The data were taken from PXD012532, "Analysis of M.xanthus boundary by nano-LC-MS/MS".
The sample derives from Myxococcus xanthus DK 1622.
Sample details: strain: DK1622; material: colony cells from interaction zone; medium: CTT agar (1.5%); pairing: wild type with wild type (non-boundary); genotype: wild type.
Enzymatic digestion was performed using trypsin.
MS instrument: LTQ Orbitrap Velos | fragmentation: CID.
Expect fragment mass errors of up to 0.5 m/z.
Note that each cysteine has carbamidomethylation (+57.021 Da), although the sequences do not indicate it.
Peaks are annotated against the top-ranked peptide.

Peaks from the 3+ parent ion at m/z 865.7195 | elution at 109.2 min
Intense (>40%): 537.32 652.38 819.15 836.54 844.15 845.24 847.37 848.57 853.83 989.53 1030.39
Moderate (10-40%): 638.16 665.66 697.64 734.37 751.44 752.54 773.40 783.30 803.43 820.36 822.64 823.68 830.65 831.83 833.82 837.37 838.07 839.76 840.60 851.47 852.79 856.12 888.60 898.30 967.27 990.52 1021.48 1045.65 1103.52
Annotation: y5 (537.32), y6 (652.38), y7 (751.44), y8 (888.60), y9 (989.53), y21++ (1045.65), b20++ (1030.39), y7-NH3 (734.37), b13++ or y21+++ (697.64), y18++ or b8-H2O (898.30), y9 isotope (990.52)
Potential peptides: {"FNEDGTHDTTFGAGGVTHVDFGTGR": 0.90}
Modified residues: none; Chemical formula: C111H159N33O40; Mass error: -2.1 ppm; Protein match: Conserved domain protein (MXAN_5024, Q1D2E4); Stretches of unproven order: F1-D4, G5-V16, F21-R25